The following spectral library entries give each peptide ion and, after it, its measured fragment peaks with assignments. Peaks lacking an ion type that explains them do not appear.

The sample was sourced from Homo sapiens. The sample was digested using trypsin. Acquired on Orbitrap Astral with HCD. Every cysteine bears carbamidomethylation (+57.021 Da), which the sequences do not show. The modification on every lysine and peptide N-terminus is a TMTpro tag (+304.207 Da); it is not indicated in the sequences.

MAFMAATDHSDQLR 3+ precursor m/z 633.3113
(110.071,81%)[H immonium]  (120.081,60%)[F immonium]  (175.118,73%)[y1]  (378.191,27%)[y6(2+)]  (416.262,16%)[y3]  (436.254,45%)[b1]  (507.293,89%)[b2]  (512.740,19%)[y9-H2O(2+)]
(514.260,15%)[y4-NH3]  (618.317,75%)[y5]  (626.368,23%)[a3]  (654.359,100%)[b3]  (755.376,64%)[y6]  (785.400,54%)[b4]  (856.438,16%)[b5]  (870.409,22%)[y7]
(953.442,17%)[y8-H2O]  (971.455,11%)[y8]  (1113.532,16%)[y10]  (1226.558,17%)[y11-H2O]
Estimated confidence: very strong

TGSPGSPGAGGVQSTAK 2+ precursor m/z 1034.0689
(305.213,7%)[intact tag]  (340.158,7%)[int PGAGG]  (378.267,13%)[a1]  (406.261,38%)[b1]  (439.233,9%)[int PGAGGV]  (451.318,33%)[y1]  (463.285,8%)[b2]  (504.345,8%)[y2-H2O]
(522.322,18%)[a3]  (522.354,16%)[y2]  (532.302,12%)[b3-H2O]  (550.318,19%)[b3]  (623.402,22%)[y3]  (638.867,39%)[y11(2+)]  (692.424,11%)[y4-H2O]  (704.397,4%)[b5]
(710.437,30%)[y4]  (759.415,28%)[y14(2+)]  (763.429,8%)[a6]  (773.407,9%)[b6-H2O]  (791.422,100%)[b6]  (821.469,7%)[y5-NH3]  (838.500,23%)[y5]  (937.572,5%)[y6]
(945.490,10%)[b8]  (994.590,6%)[y7]  (1016.546,29%)[b9]  (1025.072,38%)[precursor-H2O(2+)]  (1051.604,7%)[y8]  (1073.551,12%)[b10]  (1179.663,12%)[y10]  (1229.624,7%)[b12]
(1276.722,43%)[y11]  (1357.692,6%)[b13]  (1363.743,6%)[y12]  (1517.811,17%)[y14]  (1661.878,18%)[y16]
Estimated confidence: very strong

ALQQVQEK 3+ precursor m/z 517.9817
(200.138,6%)[int QV-CO]  (226.165,4%)[y1(2+)]  (228.132,6%)[int QV]  (281.677,17%)[y2-H2O(2+)]  (305.214,11%)[intact tag]  (345.707,7%)[y3-H2O(2+)]  (348.259,9%)[a1]  (376.250,87%)[b1]
(451.318,87%)[y1]  (461.339,12%)[a2]  (489.336,100%)[b2]  (562.354,9%)[y2-H2O]  (580.361,46%)[y2]  (589.400,7%)[a3]  (617.391,81%)[b3]  (690.407,10%)[y3-H2O]
(691.391,21%)[y3-NH3]  (708.420,49%)[y3]  (745.452,52%)[b4]  (807.490,14%)[y4]  (844.519,7%)[b5]
Estimated confidence: very strong

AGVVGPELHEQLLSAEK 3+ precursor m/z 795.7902
(110.071,100%)[H immonium]  (155.082,7%)[int GP]  (201.087,7%)[int AE]  (223.155,14%)[int LH-CO]  (249.096,9%)[int HE-H2O]  (251.150,15%)[int LH]  (267.108,10%)[int HE]  (284.124,25%)[int GPE]
(305.215,16%)[intact tag]  (348.257,11%)[a1]  (376.249,21%)[b1]  (433.272,18%)[b2]  (451.319,64%)[y1]  (504.342,13%)[a3]  (532.339,45%)[b3]  (580.362,23%)[y2]
(582.839,60%)[b9(2+)]  (631.410,54%)[b4]  (647.356,38%)[b10(2+)]  (688.433,44%)[b5]  (702.386,6%)[b11-H2O(2+)]  (711.387,52%)[b11(2+)]  (738.431,79%)[y4]  (790.121,8%)[precursor-NH3(3+)]
(824.468,12%)[b13(2+)]  (851.517,33%)[y5]  (914.525,38%)[b7]  (1027.614,23%)[b8]  (1074.647,11%)[y7-H2O]  (1092.656,11%)[y7]  (1341.742,6%)[y9-NH3]
Estimated confidence: very strong